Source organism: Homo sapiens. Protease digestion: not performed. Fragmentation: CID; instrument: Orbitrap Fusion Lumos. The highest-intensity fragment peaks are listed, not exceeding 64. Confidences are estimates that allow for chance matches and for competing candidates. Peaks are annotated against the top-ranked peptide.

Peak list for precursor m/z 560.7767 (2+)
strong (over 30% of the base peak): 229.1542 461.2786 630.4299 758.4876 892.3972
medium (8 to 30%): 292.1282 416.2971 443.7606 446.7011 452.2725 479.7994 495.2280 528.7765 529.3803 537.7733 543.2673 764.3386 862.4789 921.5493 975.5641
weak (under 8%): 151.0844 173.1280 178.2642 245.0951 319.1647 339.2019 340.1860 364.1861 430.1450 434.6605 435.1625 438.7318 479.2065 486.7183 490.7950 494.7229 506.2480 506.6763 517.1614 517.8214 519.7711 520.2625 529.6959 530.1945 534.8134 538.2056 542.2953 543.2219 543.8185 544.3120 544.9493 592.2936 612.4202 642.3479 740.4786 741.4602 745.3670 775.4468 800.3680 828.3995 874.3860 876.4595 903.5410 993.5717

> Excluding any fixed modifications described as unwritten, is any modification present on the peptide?
Yes (oxidation on M1).

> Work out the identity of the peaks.
892.3972 is b8; 229.1542 is y2; 528.7765 is parent-CH4SO²⁺; 495.2280 is b9²⁺; 764.3386 is b7; 446.7011 is b8²⁺; 876.4595 is y8; 642.3479 is y6; 874.3860 is b8-H2O; 592.2936 is b5; 828.3995 is b8-CH4SO; 479.2065 is b4; 486.7183 is b9-NH3²⁺; 340.1860 is y3-NH3; 245.0951 is b2; 339.2019 is y3-H2O; 438.7318 is y8²⁺

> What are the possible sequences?
M(ox)PPHIGDQPL
ID confidence: 0.99
Other possibilities: none

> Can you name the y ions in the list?
y2, y6 and y8.